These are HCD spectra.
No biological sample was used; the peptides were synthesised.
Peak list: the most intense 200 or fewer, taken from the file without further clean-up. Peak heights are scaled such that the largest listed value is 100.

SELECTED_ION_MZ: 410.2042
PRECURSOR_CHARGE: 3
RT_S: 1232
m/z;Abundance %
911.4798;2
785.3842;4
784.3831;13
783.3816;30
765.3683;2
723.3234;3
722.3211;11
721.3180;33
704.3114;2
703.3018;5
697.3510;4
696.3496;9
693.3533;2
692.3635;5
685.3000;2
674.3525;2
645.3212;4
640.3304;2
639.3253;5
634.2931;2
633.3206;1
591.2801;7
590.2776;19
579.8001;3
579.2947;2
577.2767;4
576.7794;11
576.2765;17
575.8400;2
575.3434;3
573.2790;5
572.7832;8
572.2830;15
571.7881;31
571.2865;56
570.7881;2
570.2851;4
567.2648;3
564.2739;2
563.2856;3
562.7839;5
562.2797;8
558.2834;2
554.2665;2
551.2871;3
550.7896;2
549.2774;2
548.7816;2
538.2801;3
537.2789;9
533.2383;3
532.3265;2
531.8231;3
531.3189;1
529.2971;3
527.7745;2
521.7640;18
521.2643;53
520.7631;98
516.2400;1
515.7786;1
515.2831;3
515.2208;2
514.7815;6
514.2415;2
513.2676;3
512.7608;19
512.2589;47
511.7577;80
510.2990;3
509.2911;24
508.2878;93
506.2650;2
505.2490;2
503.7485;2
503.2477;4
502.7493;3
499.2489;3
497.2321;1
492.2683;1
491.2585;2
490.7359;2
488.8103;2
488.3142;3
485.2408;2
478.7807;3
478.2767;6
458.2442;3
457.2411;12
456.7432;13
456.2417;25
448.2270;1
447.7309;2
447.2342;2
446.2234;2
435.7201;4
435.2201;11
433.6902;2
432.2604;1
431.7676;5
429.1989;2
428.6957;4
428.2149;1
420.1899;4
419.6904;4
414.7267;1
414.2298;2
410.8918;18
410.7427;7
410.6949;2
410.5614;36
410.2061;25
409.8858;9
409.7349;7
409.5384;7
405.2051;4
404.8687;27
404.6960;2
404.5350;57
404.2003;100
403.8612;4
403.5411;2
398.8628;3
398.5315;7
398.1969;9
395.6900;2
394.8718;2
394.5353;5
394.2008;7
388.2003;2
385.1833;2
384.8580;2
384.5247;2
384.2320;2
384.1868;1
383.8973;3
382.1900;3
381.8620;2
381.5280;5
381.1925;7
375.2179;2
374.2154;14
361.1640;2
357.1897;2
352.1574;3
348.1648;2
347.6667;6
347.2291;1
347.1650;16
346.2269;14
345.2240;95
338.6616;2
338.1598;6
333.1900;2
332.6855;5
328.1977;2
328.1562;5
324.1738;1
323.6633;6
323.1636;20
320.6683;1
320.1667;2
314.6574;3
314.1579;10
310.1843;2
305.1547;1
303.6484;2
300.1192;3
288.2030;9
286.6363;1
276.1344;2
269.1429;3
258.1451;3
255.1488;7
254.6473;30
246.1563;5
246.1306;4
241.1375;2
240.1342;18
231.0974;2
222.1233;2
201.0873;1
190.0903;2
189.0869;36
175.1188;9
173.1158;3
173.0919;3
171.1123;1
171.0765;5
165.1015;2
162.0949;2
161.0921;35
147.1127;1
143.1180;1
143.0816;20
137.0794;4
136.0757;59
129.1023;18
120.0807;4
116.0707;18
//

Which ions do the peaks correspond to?
y1 +R (175.1188), y2 +I (288.2030), y3 +G (345.2240), y3++ (173.1158), y4 +Y (508.2878), y4++ (254.6473), y5 +M (639.3253), y5++ (320.1667), y6 +G (696.3496), y7 +S (783.3816), y8 +K (911.4798), y8++ (456.2417), y9++ +E (520.7631), y10++ +T (571.2865), y10+++ (381.1925), b2 +ST (189.0869), b4 +EK (446.2234), b6 +SG (590.2776), b7 +M (721.3180), b7++ (361.1640), y3-NH3 (328.1977), y4-NH3 (491.2585), y7-H2O (765.3683), y8-H2O++ (447.2342), y8-NH3++ (447.7309), y9-H2O++ (511.7577), y10-H2O++ (562.2797), b2-H2O (171.0765), b3-H2O (300.1192), b4-H2O (428.2149), b6-H2O++ (286.6363), b7-H2O (703.3018), b7-H2O++ (352.1574), b8-H2O++ (433.6902), a2 (161.0921), prec-H2O+++ (404.2003), prec+++ (410.2061), internal GI-CO (143.1180), internal GI (171.1123), internal TE (231.0974), internal EK-H2O (240.1342), internal EK (258.1451), Y immonium (136.0757), Y immonium 13C (137.0794), a2 13C (162.0949), b2 13C (190.0903), internal EK-H2O 13C (241.1375), y4++ 13C (255.1488), y5++ 13C (320.6683), y3 13C (346.2269), y3 13C2 (347.2291), y10+++ 13C (381.5280), y10+++ 13C2 (381.8620), prec-H2O+++ 13C (404.5350), prec-H2O+++ 13C2 (404.8687), prec-H2O+++ 13C3 (405.2051), y8++ 13C (456.7432), y8++ 13C2 (457.2411), y4 13C (509.2911), y4 13C2 (510.2990), y9-H2O++ 13C (512.2589), y9-H2O++ 13C2 (512.7608), y9++ 13C (521.2643), y9++ 13C2 (521.7640), y10-H2O++ 13C (562.7839), y10-H2O++ 13C2 (563.2856), y10++ 13C (571.7881), b6 13C (591.2801), y5 13C (640.3304), y6 13C (697.3510), b7-H2O 13C (704.3114), b7 13C (722.3211), b7 13C2 (723.3234), y7 13C (784.3831), y7 13C2 (785.3842)

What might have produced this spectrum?
STEKSGMYGIR [high]